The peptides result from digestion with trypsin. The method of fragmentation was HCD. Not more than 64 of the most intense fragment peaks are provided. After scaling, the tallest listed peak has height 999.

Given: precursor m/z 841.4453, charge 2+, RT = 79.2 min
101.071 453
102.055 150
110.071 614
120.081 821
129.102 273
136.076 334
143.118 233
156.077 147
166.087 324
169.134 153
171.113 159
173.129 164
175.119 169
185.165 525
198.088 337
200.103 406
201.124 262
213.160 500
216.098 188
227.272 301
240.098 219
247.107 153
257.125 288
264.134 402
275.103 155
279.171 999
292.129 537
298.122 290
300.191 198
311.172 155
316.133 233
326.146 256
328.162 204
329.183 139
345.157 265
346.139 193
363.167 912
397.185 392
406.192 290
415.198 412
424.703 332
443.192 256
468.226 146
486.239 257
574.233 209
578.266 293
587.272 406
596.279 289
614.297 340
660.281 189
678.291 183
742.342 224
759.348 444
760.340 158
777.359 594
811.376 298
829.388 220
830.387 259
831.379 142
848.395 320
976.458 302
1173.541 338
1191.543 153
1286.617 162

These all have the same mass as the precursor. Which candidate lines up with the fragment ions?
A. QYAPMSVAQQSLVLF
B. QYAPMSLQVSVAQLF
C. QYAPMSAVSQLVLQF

Result: A, QYAPMSVAQQSLVLF. Count the b and y ions that match: 9 for A, 5 for B and 5 for C.

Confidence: probable, 90%
Ion assignments:
* 279.171 = y(2)
* 363.167 = b(3)
* 120.081 = immonium F
* 777.359 = b(7)
* 292.129 = b(2)
* 185.165 = int(LV-CO)
* 213.160 = int(LV)
* 101.071 = a(1)
* 759.348 = b(7)-H2O
* 415.198 = int(PMSV)
* 200.103 = int(AQ)
* 264.134 = a(2)
* 614.297 = int(PMSVAQ)
* 1173.541 = b(11)-H2O
* 198.088 = int(QS-H2O)
* 136.076 = immonium Y
* 166.087 = y(1)
* 848.395 = b(8)
* 976.458 = b(9)
* 298.122 = int(PMS-H2O)
* 257.125 = int(QQ)
* 345.157 = b(3)-H2O
* 201.124 = int(SL)
* 830.387 = b(8)-H2O
* 486.239 = int(PMSVA)
* 443.192 = b(4)-NH3
* 316.133 = int(PMS)
* 143.118 = int(VA-CO)
* 574.233 = b(5)-NH3
* 328.162 = int(AQQ)
* 300.191 = int(SLV)
* 346.139 = b(3)-NH3
* 660.281 = b(6)-H2O
* 216.098 = int(QS)
* 678.291 = b(6)
* 173.129 = int(SL-CO)
* 1286.617 = b(12)-H2O
* 171.113 = int(VA)
* 760.340 = b(7)-NH3
* 275.103 = b(2)-NH3
* 311.172 = int(QSL-H2O)
* 1191.543 = b(11)
* 831.379 = b(8)-NH3
* 329.183 = int(QSL)